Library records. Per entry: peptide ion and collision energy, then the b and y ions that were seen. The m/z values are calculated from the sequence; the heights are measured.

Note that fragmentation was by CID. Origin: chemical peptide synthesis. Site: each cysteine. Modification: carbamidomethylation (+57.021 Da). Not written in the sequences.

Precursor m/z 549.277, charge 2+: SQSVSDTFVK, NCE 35
```text
(216.098,39) b(2);
(246.181,1) y(2);
(303.130,7) b(3);
(393.250,2) y(3);
(402.198,4) b(4);
(489.230,2) b(5);
(494.297,5) y(4);
(505.761,2) y(9)^2+;
(604.257,2) b(6);
(609.324,6) y(5);
(696.356,40) y(6);
(795.425,24) y(7);
(882.457,100) y(8);
(951.442,4) b(9)
```

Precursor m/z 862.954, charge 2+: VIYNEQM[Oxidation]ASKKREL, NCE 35
```text
(417.246,2) y(3);
(545.341,4) y(4);
(673.436,2) y(5);
(675.346,2) y(11)^2+;
(732.885,3) b(12)^2+;
(747.367,1) b(6);
(756.877,8) y(12)^2+;
(760.468,3) y(6);
(797.406,4) b(13)^2+;
(813.419,3) y(13)^2+;
(831.505,100) y(7);
(978.540,1) y(8);
(1106.599,3) y(9);
(1308.662,2) b(11)
```

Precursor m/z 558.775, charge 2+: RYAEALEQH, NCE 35
```text
(284.135,8) y(2);
(352.690,2) b(6)^2+;
(391.209,4) b(3);
(413.178,5) y(3);
(417.211,3) b(7)^2+;
(520.251,15) b(4);
(526.262,11) y(4);
(591.289,12) b(5);
(597.299,8) y(5);
(704.373,28) b(6);
(726.342,2) y(6);
(797.379,2) y(7);
(833.415,65) b(7);
(960.442,3) y(8);
(961.474,100) b(8)
```

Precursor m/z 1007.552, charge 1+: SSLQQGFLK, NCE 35
```text
(288.155,1) b(3);
(407.265,21) y(3);
(416.214,36) b(4);
(464.287,100) y(4);
(544.273,12) b(5);
(592.345,62) y(5);
(601.294,17) b(6);
(720.404,43) y(6);
(748.362,55) b(7);
(833.488,62) y(7);
(861.446,58) b(8);
(920.520,9) y(8)
```

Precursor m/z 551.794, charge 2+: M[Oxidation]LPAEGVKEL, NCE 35
```text
(261.145,29) y(2);
(358.180,1) b(3);
(389.239,27) y(3);
(421.726,15) b(8)^2+;
(429.217,10) b(4);
(478.277,2) y(9)^2+;
(486.247,33) b(9)^2+;
(488.308,2) y(4);
(545.329,6) y(5);
(615.281,1) b(6);
(674.372,12) y(6);
(714.349,29) b(7);
(745.409,2) y(7);
(842.444,100) b(8);
(971.487,5) b(9)
```

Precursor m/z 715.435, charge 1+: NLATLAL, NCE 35
```text
(228.134,3) b(2);
(299.171,5) b(3);
(400.219,13) b(4);
(417.271,11) y(4);
(488.308,15) y(5);
(513.303,40) b(5);
(584.340,100) b(6);
(601.392,3) y(6)
```

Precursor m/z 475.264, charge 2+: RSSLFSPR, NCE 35
```text
(175.119,19) y(1);
(244.140,3) b(2);
(253.640,5) y(4)^2+;
(272.172,16) y(2);
(331.172,5) b(3);
(339.682,2) b(6)^2+;
(359.204,9) y(3);
(388.208,1) b(7)^2+;
(444.257,12) b(4);
(506.272,15) y(4);
(591.325,34) b(5);
(619.356,14) y(5);
(678.357,100) b(6);
(706.388,31) y(6);
(775.410,26) b(7);
(793.420,75) y(7)
```

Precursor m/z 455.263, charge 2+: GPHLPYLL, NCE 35
```text
(132.102,9) y(1);
(245.186,32) y(2);
(292.140,1) b(3);
(333.174,6) b(6)^2+;
(389.716,100) b(7)^2+;
(405.224,12) b(4);
(408.249,1) y(3);
(426.753,2) y(7)^2+;
(502.277,1) b(5);
(505.302,12) y(4);
(618.386,1) y(5);
(665.341,31) b(6);
(778.425,92) b(7)
```

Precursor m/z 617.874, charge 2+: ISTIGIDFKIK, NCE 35
```text
(201.123,2) b(2);
(260.197,3) y(2);
(302.171,3) b(3);
(325.697,2) y(5)^2+;
(388.292,2) y(3);
(410.750,4) y(7)^2+;
(415.255,3) b(4);
(467.292,9) y(8)^2+;
(472.277,4) b(5);
(488.279,3) b(9)^2+;
(517.816,43) y(9)^2+;
(535.360,26) y(4);
(544.821,5) b(10)^2+;
(561.332,35) y(10)^2+;
(585.361,6) b(6);
(650.387,25) y(5);
(700.388,5) b(7);
(763.471,16) y(6);
(820.493,100) y(7);
(847.456,2) b(8);
(933.577,20) y(8);
(975.551,5) b(9);
(1034.625,12) y(9);
(1088.635,14) b(10);
(1121.656,5) y(10)
```

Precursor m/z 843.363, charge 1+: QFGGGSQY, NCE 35
```text
(310.140,18) y(2);
(333.156,4) b(3);
(390.177,4) b(4);
(397.172,15) y(3);
(447.199,11) b(5);
(454.193,9) y(4);
(511.215,13) y(5);
(534.231,29) b(6);
(568.236,100) y(6);
(662.289,65) b(7);
(715.305,15) y(7)
```

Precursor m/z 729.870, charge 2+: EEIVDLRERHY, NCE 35
```text
(259.092,4) b(2);
(319.140,12) y(2);
(372.177,14) b(3);
(380.696,3) y(5)^2+;
(428.232,7) b(7)^2+;
(437.238,100) y(6)^2+;
(471.245,6) b(4);
(475.241,14) y(3);
(494.752,7) y(7)^2+;
(544.286,7) y(8)^2+;
(570.804,25) b(9)^2+;
(586.272,7) b(5);
(600.828,49) y(9)^2+;
(604.284,11) y(4);
(639.333,54) b(10)^2+;
(665.349,19) y(10)^2+;
(699.356,10) b(6);
(760.385,1) y(5);
(855.457,4) b(7);
(873.469,10) y(6);
(984.500,14) b(8);
(988.496,4) y(7);
(1140.601,6) b(9)
```